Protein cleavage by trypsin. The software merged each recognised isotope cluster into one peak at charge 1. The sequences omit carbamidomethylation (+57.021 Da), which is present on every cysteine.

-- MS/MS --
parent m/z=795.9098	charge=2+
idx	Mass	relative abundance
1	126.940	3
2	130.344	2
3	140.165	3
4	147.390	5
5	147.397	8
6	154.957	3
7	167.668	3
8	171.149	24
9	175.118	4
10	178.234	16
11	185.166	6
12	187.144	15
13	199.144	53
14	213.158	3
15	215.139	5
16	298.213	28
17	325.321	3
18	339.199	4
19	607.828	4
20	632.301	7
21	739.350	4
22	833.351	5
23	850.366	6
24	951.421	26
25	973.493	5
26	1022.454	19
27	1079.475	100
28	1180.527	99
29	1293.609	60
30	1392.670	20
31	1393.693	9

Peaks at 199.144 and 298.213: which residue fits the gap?
Here the gap is 99.069, a match for valine (V) with its residue mass of 99.068.

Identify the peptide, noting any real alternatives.
1. VVVLTGATW(diox)AEQER	probable

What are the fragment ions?
171.149 a2+, 175.118 y1+, 185.166 int VL-CO, 187.144 int LT-CO, 199.144 b2+, 213.158 int VL, 215.139 int LT, 298.213 b3+, 632.301 y5+, 833.351 y6-NH3+, 850.366 y6+, 951.421 y7+, 1022.454 y8+, 1079.475 y9+, 1180.527 y10+, 1293.609 y11+, 1392.670 y12+

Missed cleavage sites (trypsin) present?
Zero missed sites.

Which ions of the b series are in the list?
b2 and b3.

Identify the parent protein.
E1 ubiquitin-activating enzyme (LOC113501820, A0A7E5WEQ8, Trichoplusia ni), residues 154 to 167.

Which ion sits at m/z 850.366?
m/z 850.366 is assigned as y6+, that is, the last 6 residues (WAEQER), charge 1+.